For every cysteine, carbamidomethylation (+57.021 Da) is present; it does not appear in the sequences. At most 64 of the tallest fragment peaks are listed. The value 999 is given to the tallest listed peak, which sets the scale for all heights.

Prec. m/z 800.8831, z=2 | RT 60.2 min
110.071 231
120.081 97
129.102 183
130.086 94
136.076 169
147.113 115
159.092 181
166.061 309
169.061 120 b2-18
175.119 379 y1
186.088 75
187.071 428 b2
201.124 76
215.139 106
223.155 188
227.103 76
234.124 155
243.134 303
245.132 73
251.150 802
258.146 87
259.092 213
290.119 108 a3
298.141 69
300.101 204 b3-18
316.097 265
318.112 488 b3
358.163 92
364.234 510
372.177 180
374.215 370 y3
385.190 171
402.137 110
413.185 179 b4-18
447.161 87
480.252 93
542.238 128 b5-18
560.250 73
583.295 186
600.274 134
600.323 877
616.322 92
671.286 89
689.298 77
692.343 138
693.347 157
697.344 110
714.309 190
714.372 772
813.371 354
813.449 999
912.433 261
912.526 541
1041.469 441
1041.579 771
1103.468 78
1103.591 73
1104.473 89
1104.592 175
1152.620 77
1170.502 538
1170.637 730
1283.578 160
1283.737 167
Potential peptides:
  Q[+0.9840]GMLEEVVNPEAQR, 90%
Modified residues: deamidation on Q1
Backbone bonds with an ion: 4 of 13
Protein: Cholesterol side-chain cleavage enzyme, mitochondrial (CYP11A1, P05108)
Residues: 219-232
Taxon: Homo sapiens
Order taken from the database: Q1-G2, L4-E11, A12-Q13

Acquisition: The sample material stems from Homo sapiens. Sample conditions: clinical group: histologically normal; time: adult; material: adrenal gland; extract: SDS-PAGE gel protein fractionation; method: gel fractionation, LTQ Orbitrap Elite; fraction: 14. Digestion enzyme: trypsin. Ions fragmented via HCD.